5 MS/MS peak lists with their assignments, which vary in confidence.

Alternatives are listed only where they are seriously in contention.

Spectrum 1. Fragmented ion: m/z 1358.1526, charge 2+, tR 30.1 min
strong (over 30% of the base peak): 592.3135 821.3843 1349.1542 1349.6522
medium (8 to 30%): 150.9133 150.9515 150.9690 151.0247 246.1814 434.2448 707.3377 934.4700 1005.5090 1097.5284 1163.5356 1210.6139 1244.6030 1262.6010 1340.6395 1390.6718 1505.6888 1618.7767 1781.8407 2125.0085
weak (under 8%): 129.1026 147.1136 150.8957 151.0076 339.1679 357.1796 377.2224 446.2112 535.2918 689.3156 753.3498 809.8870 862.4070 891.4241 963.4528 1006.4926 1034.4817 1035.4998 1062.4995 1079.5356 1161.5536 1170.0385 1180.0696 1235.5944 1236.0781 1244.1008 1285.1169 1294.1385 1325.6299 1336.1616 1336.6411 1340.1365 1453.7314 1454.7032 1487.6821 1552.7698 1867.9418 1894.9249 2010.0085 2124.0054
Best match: EVQFSDRTAEVQDIYINDGTGMVK (50%) / EVQFSDRTAEVQDIYLNDGTGMVK (50%)
I/L variants: identical fragment masses.
Peak identities, taking the likeliest candidate: y1-H2O at 129.1026, y1 at 147.1136, y2 at 246.1814, b3-H2O at 339.1679, b3 at 357.1796, y3 at 377.2224, y4 at 434.2448, y5 at 535.2918, y6 at 592.3135, y7 at 707.3377, b13(2+) at 753.3498, b14(2+) at 809.8870, y8 at 821.3843, b7 at 862.4070, b15(2+) at 891.4241, y9 at 934.4700, b8 at 963.4528, y18(2+) at 1005.5090, a9 at 1006.4926, b9 at 1034.4817, b18(2+) at 1062.4995, y10 at 1097.5284, b10 at 1163.5356, b21(2+) at 1170.0385, y21(2+) at 1180.0696, y11 at 1210.6139, y22-NH3(2+) at 1235.5944, y22(2+) at 1244.1008, b11-H2O at 1244.6030, b11 at 1262.6010, y12 at 1325.6299, precursor-H2O(2+) at 1349.1542, precursor-NH3(2+) at 1349.6522, b12 at 1390.6718, b13-H2O at 1487.6821, b13 at 1505.6888, y14 at 1552.7698, b14 at 1618.7767, b15 at 1781.8407, b16 at 1894.9249, y18 at 2010.0085, b18 at 2124.0054, y19 at 2125.0085

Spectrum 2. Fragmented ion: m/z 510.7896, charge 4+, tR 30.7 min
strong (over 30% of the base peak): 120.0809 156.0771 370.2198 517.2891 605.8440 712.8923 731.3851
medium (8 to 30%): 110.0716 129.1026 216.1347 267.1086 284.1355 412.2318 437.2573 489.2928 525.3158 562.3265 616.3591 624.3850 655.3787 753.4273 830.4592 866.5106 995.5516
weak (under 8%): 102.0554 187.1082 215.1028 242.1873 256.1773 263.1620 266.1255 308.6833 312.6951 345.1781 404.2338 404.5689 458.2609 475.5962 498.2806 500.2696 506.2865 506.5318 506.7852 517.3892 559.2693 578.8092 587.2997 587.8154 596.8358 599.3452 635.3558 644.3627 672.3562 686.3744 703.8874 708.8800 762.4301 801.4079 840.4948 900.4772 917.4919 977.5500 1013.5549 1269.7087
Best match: RVNFVDVSKELEVLKQH (99%)
Modified residues: none; Elemental formula: C91H150N26O27; Mass error: +6.3 ppm; Share of listed intensity explained: 91%
Peak identities: Imm-E at 102.0554, Imm-H at 110.0716, b2-NH3(2+) at 120.0809, y1 at 156.0771, internal VS at 187.1082, internal VD at 215.1028, internal SK at 216.1347, internal LK at 242.1873, b2 at 256.1773, y4(2+) at 263.1620, y2-H2O at 266.1255, y2-NH3 at 267.1086, y2 at 284.1355, b5(2+) at 308.6833, y5(2+) at 312.6951, internal SKE at 345.1781, b3 at 370.2198, y10(3+) at 404.2338, y3 at 412.2318, y11(3+) at 437.2573, internal SKEL at 458.2609, y12(3+) at 475.5962, a4 at 489.2928, y8(2+) at 498.2806, internal KELE at 500.2696, precursor-H2O(4+) at 506.2865, precursor-NH3(4+) at 506.5318, precursor-NH3(4+) 13C at 506.7852, b4 at 517.2891, y4 at 525.3158, y9(2+) at 562.3265, b10-H2O(2+) at 578.8092, b10(2+) at 587.8154, y10-H2O(2+) at 596.8358, y10(2+) at 605.8440, b5 at 616.3591, y5 at 624.3850, b11-H2O(2+) at 635.3558, b11(2+) at 644.3627, y11(2+) at 655.3787, y12-H2O(2+) at 703.8874, b12(2+) at 708.8800, y12(2+) at 712.8923, b6 at 731.3851, y6 at 753.4273, y13(2+) at 762.4301, b7 at 830.4592, y7 at 866.5106, b8 at 917.4919, y8-H2O at 977.5500, y8 at 995.5516, b11-H2O at 1269.7087

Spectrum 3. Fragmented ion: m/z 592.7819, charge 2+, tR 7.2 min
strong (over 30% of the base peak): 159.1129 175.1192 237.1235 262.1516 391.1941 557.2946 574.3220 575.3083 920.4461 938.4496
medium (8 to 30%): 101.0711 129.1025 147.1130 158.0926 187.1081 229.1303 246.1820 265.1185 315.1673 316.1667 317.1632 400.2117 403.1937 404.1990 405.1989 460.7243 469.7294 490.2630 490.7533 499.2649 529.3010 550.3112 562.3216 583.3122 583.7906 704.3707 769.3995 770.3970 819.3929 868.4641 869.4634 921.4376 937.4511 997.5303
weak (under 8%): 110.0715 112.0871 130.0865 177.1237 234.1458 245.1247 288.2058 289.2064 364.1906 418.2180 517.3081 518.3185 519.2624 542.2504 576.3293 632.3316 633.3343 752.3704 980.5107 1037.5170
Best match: TYTDNTGEKR (99%)
Modified residues: none; Elemental formula: C48H77N15O20; Mass error: +2.0 ppm; Share of listed intensity explained: 18%
Peak identities: Imm-R-NH3 at 112.0871, y1-NH3 at 158.0926, y1 at 175.1192, a2 at 237.1235, b2 at 265.1185, y8(2+) at 460.7243, y9(2+) at 542.2504, y6 at 704.3707, y7 at 819.3929, y8 at 920.4461

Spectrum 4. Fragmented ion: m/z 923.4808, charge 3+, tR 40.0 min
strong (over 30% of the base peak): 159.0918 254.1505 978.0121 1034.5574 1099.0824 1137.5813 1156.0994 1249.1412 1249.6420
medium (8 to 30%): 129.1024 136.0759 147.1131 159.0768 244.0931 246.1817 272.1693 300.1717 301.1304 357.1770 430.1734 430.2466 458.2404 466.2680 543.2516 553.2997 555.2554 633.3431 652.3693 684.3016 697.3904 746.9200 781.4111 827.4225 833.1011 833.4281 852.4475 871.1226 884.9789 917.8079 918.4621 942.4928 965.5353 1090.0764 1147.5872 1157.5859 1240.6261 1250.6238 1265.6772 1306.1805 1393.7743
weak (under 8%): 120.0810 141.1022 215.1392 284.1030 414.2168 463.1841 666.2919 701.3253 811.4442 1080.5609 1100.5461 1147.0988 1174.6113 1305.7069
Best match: GTLWNELADFEVKKGDIAEVSGYVK (99%)
Modified residues: none; Elemental formula: C126H194N30O40; Mass error: +4.9 ppm; Share of listed intensity explained: 86%
Peak identities: Imm-F at 120.0810, y1-H2O at 129.1024, Imm-Y at 136.0759, y1 at 147.1131, b2 at 159.0768, Imm-W at 159.0918, internal TL at 215.1392, internal NE at 244.0931, y2 at 246.1817, b3-H2O at 254.1505, internal LW at 300.1717, internal WN at 301.1304, internal NEL at 357.1770, internal LWN at 414.2168, internal WNE at 430.1734, a4 at 430.2466, b4 at 458.2404, internal ADFE at 463.1841, y4 at 466.2680, y5 at 553.2997, b5-NH3 at 555.2554, y12(2+) at 633.3431, y6 at 652.3693, b6-NH3 at 684.3016, y13(2+) at 697.3904, b6 at 701.3253, y14(2+) at 746.9200, y7 at 781.4111, y15(2+) at 811.4442, y8 at 852.4475, y16(2+) at 884.9789, precursor-NH3(3+) at 917.8079, y17(2+) at 942.4928, y9 at 965.5353, y18(2+) at 978.0121, y19(2+) at 1034.5574, y10 at 1080.5609, y20-H2O(2+) at 1090.0764, y20(2+) at 1099.0824, y11 at 1137.5813, y21-H2O(2+) at 1147.0988, y21-NH3(2+) at 1147.5872, y21(2+) at 1156.0994, y22-NH3(2+) at 1240.6261, y22(2+) at 1249.1412, y22(2+) 13C at 1249.6420, y12 at 1265.6772, y13 at 1393.7743

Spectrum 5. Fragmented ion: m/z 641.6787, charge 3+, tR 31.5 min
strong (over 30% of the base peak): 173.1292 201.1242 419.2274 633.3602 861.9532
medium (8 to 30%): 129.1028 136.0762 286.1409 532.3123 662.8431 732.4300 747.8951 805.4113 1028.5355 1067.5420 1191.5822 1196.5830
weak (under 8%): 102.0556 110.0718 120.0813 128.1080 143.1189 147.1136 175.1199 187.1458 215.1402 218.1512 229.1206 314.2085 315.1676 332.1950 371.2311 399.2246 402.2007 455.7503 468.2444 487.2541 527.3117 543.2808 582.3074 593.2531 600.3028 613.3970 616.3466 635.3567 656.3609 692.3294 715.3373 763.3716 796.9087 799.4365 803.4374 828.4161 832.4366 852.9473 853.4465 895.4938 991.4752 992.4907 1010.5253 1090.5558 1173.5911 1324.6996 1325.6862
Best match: SILDGLKEGDYVTISNAK (99%)
Modified residues: none; Elemental formula: C84H139N21O30; Mass error: +7.6 ppm; Share of listed intensity explained: 82%
Peak identities: Imm-E at 102.0556, y1-H2O at 129.1028, Imm-Y at 136.0762, y1 at 147.1136, a2 at 173.1292, internal TI-CO at 187.1458, b2 at 201.1242, internal TI at 215.1402, y2 at 218.1512, internal LD at 229.1206, internal LDG at 286.1409, b3 at 314.2085, y3-NH3 at 315.1676, y3 at 332.1950, internal LKE at 371.2311, internal ILDG at 399.2246, y4-NH3 at 402.2007, y4 at 419.2274, b5-H2O at 468.2444, y5 at 532.3123, y6 at 633.3602, y12(2+) at 662.8431, y7 at 732.4300, y14(2+) at 747.8951, y15(2+) at 805.4113, y16-H2O(2+) at 852.9473, b16(2+) at 853.4465, y16(2+) at 861.9532, y8 at 895.4938, y9 at 1010.5253, b10 at 1028.5355, y10 at 1067.5420, b11-H2O at 1173.5911, y11 at 1196.5830

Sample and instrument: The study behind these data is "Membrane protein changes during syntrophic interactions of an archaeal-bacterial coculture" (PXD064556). The study's record names Nitratidesulfovibrio vulgaris str. Hildenborough and Methanococcus maripaludis S2. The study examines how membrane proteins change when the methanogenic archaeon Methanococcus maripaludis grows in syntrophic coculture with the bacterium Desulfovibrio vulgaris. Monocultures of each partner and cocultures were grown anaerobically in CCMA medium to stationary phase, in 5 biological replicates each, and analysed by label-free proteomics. Proteins were proteolysed with trypsin. Instrument: Orbitrap Exploris 480 (fragmentation by HCD).